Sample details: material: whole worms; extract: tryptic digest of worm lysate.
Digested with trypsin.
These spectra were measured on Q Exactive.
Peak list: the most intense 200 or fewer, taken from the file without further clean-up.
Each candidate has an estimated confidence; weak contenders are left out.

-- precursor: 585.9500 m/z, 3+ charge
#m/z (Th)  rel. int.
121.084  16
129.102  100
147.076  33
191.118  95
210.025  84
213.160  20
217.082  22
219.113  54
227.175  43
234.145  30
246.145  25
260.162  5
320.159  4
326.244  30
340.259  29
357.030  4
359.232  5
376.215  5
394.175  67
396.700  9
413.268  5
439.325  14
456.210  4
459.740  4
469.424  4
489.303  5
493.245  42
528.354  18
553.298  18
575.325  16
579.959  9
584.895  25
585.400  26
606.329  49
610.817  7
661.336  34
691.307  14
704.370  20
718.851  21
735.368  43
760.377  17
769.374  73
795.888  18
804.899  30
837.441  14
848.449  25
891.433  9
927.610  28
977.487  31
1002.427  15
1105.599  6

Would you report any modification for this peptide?
Yes. On the peptide: carbamidomethylation on C13.

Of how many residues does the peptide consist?
Number of residues: 15.

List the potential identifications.
* FATDTDKELELVC(+57.02)SK 0.90

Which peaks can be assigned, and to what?
m/z 234.145: y2
m/z 394.175: y3
m/z 493.245: y4
m/z 606.329: y5
m/z 735.368: y6
m/z 848.449: y7
m/z 977.487: y8
m/z 1105.599: y9
m/z 553.298: y9++
m/z 610.817: y10++
m/z 661.336: y11++
m/z 718.851: y12++
m/z 769.374: y13++
m/z 804.899: y14++
m/z 219.113: b2
m/z 320.159: b3
m/z 129.102: y1-H2O
m/z 760.377: y13-H2O++
m/z 795.888: y14-H2O++
m/z 191.118: a2
m/z 579.959: p-H2O+++
m/z 213.160: internal-LV
m/z 217.082: internal-TD

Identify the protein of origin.
formate--tetrahydrofolate ligase (CELE_K07E3.4, Q21284), residues 463 to 477.